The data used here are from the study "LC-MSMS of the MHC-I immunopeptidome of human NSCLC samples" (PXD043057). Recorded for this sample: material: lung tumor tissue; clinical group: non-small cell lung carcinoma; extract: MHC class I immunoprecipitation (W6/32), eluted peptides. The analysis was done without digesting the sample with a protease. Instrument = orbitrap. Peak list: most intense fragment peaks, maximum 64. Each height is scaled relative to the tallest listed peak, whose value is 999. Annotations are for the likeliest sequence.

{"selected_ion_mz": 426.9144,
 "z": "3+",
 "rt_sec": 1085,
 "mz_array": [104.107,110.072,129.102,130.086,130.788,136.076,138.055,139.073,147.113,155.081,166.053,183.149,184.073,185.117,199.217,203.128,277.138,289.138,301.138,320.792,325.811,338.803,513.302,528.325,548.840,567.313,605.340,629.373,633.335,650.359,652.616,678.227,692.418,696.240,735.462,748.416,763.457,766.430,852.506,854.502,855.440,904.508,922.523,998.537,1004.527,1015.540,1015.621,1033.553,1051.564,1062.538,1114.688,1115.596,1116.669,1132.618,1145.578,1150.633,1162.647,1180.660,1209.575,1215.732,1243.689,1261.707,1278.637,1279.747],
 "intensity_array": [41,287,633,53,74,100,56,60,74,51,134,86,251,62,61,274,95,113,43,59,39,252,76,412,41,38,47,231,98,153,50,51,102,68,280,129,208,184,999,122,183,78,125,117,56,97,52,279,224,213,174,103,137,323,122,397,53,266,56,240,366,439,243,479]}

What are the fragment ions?
147.113 [y1 +K], 528.325 [y4 +PRQ], 629.373 [y5 +T], 766.430 [y6 +H], 922.523 [y8 +GV], 1051.564 [y9 +E], 1150.633 [y10 +V], 513.302 [b5], 650.359 [b6 +H], 1132.618 [b10], 129.102 [y1-H2O], 130.086 [y1-NH3], 748.416 [y6-H2O], 904.508 [y8-H2O], 1033.553 [y9-H2O], 633.335 [b6-NH3], 1115.596 [b10-NH3], 110.072 [imm(H)]

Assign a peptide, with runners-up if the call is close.
KVEGVHTPRQK, probability 0.99

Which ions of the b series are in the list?
b5, b6 and b10.

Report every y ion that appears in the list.
y1, y4, y5, y6, y8, y9 and y10.